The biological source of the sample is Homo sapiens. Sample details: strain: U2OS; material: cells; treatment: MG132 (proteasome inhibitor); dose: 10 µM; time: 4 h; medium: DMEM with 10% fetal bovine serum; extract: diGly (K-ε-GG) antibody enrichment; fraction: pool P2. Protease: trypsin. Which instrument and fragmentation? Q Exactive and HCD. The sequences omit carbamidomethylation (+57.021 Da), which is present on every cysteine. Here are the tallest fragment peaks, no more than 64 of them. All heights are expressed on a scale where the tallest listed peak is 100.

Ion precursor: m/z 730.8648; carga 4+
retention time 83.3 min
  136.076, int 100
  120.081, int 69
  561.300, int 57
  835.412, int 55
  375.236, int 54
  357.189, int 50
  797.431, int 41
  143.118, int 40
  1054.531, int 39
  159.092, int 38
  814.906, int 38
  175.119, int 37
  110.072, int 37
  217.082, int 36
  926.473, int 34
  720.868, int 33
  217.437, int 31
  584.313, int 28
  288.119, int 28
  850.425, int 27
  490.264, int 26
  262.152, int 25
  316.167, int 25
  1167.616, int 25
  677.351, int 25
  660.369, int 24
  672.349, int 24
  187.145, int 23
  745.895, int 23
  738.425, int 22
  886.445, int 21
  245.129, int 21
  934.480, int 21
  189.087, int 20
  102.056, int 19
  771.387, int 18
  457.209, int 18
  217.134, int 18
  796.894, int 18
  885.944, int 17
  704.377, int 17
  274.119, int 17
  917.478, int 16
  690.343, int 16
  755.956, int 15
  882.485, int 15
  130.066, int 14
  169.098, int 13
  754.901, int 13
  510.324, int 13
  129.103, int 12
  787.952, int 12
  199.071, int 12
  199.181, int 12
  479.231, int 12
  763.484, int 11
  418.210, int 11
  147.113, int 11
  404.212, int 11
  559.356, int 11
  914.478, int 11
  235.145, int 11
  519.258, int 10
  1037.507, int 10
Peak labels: imm(Y) (136.076); imm(F) (120.081); y5 (561.300); b6 (835.412); y3 (375.236); b2 (357.189); y7 (797.431); y9 (1054.531); imm(W) (159.092); y14++ (814.906); y1 (175.119); imm(H) (110.072); internal-SE (217.082); y8 (926.473); y12++ (720.868); y10++ (584.313); internal-SEA (288.119); y15++ (850.425); y4 (490.264); y2 (262.152); internal-PFA (316.167); y10 (1167.616); y11++ (677.351); y6 (660.369); b5 (672.349); y16++ M+1 (886.445); internal-PF (245.129); b7 (934.480); internal-ST (189.087); imm(E) (102.056); y13++ (771.387); internal-PF-CO (217.134); y16++ (885.944); internal-SW (274.119); internal-SE-H2O (199.071); internal-PFAY (479.231); b6++ (418.210); y9-NH3++ (519.258); y9-NH3 (1037.507)
Call: NK(+114.04)PFAYVSEAASTSWLQEHVADLSR
Certainty: 99%
Modified residues: a diglycine remnant of ubiquitin on K2
Mass error: +5.1 ppm
Explained intensity: 75%
Bonds covered: 20 of 24
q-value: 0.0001
Protein match: Zinc transporter 6 (SLC30A6, Q6NXT4)
Location: 157-181